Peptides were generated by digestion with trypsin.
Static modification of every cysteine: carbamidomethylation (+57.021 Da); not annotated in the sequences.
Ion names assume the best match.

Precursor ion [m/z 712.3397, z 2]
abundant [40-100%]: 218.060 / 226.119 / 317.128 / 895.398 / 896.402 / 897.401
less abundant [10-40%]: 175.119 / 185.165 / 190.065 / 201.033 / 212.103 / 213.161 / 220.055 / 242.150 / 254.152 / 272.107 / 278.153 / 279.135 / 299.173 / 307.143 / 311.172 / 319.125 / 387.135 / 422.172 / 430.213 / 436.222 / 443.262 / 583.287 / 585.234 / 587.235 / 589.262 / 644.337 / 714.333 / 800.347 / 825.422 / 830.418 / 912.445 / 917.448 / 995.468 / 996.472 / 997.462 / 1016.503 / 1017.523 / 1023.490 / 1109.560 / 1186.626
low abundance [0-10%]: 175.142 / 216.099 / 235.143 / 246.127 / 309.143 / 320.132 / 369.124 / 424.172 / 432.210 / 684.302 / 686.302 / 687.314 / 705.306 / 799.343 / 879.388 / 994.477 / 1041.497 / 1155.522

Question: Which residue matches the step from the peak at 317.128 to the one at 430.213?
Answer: Difference 113.085, in line with leucine or isoleucine (L/I) (residue mass 113.084).

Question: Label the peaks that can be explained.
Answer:
190.065	a2
218.060	b2
307.143	y2
311.172	int(VPN)
317.128	b3
422.172	y3
430.213	b4
585.234	y4
589.262	int(PNVYD)
684.302	y5
895.398	y7

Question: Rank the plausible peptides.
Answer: GCVIVPNVYDCK, probability 0.99

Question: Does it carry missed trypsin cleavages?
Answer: Zero.

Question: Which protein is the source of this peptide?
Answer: WAP domain-containing protein (M3Z1Q0, Mustela putorius), residues 29 to 40.